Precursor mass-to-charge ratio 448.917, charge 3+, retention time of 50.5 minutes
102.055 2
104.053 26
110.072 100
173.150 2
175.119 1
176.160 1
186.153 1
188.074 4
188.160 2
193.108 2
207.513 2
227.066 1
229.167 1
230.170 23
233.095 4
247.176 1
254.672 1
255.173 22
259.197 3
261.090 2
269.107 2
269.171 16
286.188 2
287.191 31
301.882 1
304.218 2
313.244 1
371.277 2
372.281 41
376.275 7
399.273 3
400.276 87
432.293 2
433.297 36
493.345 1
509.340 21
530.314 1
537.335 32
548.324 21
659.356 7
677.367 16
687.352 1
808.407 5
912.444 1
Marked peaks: {"Imm-E": 102.055, "Imm-M": 104.053, "Imm-H": 110.072, "intact tag": 230.170, "internal-ME-28": 233.095, "a1": 259.197, "internal-ME": 261.090, "internal-HM": 269.107, "b3^2+": 269.171, "b1": 287.191, "a2": 372.281, "y1": 376.275, "b2": 400.276, "y2": 433.297, "a3": 509.340, "y3-18": 530.314, "b3": 537.335, "y3": 548.324, "y4-18": 659.356, "y4": 677.367, "y5": 808.407, "b6": 912.444}
Match: (tmt)-GLHMEDGK(tmt), 0.99
Molecular formula: C52[13C]8H99N13[15N]2O17S | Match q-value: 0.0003 | Organism: Mus musculus | Observed mass: 1343.729 Da | Residues whose order the peaks leave open: none

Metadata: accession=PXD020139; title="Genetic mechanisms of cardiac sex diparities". Species: Mus musculus. Recorded for this sample: material: heart; mixed conditions: sexes and strains or genotypes in one TMT set; fraction: 3. Proteins were digested with trypsin. Fragmentation was carried out by HCD, with Q Exactive HF as the instrument.